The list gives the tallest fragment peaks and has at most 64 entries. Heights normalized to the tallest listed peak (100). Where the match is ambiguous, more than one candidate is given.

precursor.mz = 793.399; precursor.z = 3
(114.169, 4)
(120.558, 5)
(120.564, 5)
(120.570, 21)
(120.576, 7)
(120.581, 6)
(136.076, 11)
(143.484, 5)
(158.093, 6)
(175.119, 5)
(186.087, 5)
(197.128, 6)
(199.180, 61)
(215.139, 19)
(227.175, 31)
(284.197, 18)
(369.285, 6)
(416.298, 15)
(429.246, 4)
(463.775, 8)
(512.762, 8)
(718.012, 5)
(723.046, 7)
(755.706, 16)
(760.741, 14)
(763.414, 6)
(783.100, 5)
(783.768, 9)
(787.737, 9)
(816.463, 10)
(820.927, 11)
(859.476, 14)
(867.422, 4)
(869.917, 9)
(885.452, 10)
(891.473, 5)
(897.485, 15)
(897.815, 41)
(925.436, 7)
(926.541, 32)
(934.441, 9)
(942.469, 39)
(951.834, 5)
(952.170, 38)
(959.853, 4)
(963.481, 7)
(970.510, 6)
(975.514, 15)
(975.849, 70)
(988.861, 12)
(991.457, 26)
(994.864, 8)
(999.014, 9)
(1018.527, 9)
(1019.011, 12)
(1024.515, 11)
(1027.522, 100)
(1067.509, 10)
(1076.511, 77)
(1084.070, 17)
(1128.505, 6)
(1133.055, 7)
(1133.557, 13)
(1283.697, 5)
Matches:
1) ILGLNEDEIEEVPSKT[Phospho]DLRK	55%
2) ILGLNEDEIEEVPS[Phospho]KTDLRK	40%
Source protein: Condensin complex subunit capg-1 (capg-1, G5EFJ4)
Taxon: Caenorhabditis elegans
Observed mass: 2377.175 Da
Fragment matches for the first candidate: {"1027.522": "y18-H3PO4++", "1076.511": "y18++", "199.180": "a2", "942.469": "y16-H3PO4++", "926.541": "y8-H3PO4", "227.175": "b2", "991.457": "y16++", "284.197": "b3", "1084.070": "y19-H3PO4++", "755.706": "y19+++", "416.298": "y3", "760.741": "precursor-H3PO4+++", "1133.557": "y19++ iso1", "1024.515": "y8", "820.927": "y14-H3PO4++", "1067.509": "y18-H2O++", "885.452": "y15-H3PO4++", "934.441": "y15++", "999.014": "y17-H3PO4++", "869.917": "y14++", "463.775": "y8-H3PO4++", "512.762": "y8++", "1133.055": "y19++", "925.436": "y15-H2O++", "197.128": "int VP", "763.414": "y13-H3PO4++", "1283.697": "y11-H3PO4", "718.012": "y18+++"}

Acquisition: The sample analysed here came from Caenorhabditis elegans. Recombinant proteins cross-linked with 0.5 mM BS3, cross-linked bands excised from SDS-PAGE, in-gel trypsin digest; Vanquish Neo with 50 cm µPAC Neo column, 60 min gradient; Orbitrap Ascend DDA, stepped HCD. Sample details: treatment: BS3 cross-linking; dose: 0.5 mM BS3; extract: in-gel trypsin digest of cross-linked bands. Peptides were generated by digestion with trypsin. The instrument was Orbitrap Ascend.